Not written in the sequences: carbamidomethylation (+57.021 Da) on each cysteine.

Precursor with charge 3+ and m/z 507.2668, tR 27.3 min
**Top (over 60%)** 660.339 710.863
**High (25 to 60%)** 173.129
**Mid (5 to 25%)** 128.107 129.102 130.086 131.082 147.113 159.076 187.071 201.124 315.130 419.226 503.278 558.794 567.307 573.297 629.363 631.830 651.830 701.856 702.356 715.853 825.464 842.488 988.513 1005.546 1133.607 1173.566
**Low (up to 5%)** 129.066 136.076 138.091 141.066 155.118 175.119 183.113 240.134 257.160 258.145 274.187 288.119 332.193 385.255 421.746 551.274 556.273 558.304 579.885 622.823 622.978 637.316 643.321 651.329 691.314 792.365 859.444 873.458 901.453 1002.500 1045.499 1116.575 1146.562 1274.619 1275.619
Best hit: VTGEQYGRPISGQK 0.99
Modified residues: none
Error: -0.3 ppm
Intensity explained: 83%
Protein: Stromal cell-derived factor 2 (SDF2, Q99470)
Position in protein: 161-174
Organism: Homo sapiens
Order not shown by the fragments: G7-R8, P9-I10
Interpreted peaks: y1 +K (147.113), y2^2 +Q (138.091), y3 +G (332.193), y4 +S (419.226), y6 +PI (629.363), y8 +GR (842.488), y8^2 (421.746), y9 +Y (1005.546), y9^2 (503.278), y10 +Q (1133.607), y10^2 (567.307), y11^2 +E (631.830), y12^2 +G (660.339), y13^2 +T (710.863), b2 +VT (201.124), b3 +G (258.145), y1-H2O (129.102), y1-NH3 (130.086), y2-H2O (257.160), y8-NH3 (825.464), y9-NH3 (988.513), y10-NH3 (1116.575), y10-H2O^2 (558.304), y10-NH3^2 (558.794), y11-H2O^2 (622.823), y12-H2O^2 (651.329), y12-NH3^2 (651.830), y13-H2O^2 (701.856), y13-NH3^2 (702.356), b2-H2O (183.113), b3-H2O (240.134), a2 (173.129), internal TG-CO (131.082), internal TG-H2O (141.066), internal TG (159.076), internal GE (187.071), internal TGE (288.119), internal GEQ (315.130), imm Y (136.076)

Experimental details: Taxon: Homo sapiens. Fragmentation was carried out by HCD.